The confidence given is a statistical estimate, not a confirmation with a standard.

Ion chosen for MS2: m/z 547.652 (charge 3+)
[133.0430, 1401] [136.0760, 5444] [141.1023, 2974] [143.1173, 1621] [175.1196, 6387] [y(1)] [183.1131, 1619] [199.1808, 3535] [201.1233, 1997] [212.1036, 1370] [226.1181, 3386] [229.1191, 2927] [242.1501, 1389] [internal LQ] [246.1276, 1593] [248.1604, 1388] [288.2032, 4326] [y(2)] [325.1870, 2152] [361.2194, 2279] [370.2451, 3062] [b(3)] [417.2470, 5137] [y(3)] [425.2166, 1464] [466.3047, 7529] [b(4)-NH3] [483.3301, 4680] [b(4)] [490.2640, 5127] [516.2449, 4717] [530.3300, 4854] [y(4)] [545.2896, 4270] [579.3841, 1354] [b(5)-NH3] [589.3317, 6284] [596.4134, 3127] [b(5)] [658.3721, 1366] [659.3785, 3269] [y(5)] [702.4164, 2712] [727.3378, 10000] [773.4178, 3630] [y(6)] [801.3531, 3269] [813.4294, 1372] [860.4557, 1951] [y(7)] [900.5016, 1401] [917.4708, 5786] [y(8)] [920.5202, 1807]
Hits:
- (cam)-KALLLQGSNEIELR, probability 65%
- K(cam)ALLLQGSNEIELR, probability 5%
Measured neutral mass: 1639.934 Da

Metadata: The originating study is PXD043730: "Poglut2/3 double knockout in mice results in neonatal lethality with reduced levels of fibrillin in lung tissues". Origin (species): Mus musculus. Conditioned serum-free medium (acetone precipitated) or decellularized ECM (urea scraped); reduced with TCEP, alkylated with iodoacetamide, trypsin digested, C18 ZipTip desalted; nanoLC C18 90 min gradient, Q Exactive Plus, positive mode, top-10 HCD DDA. Proteins were digested with trypsin. The experiment used HCD for fragmentation.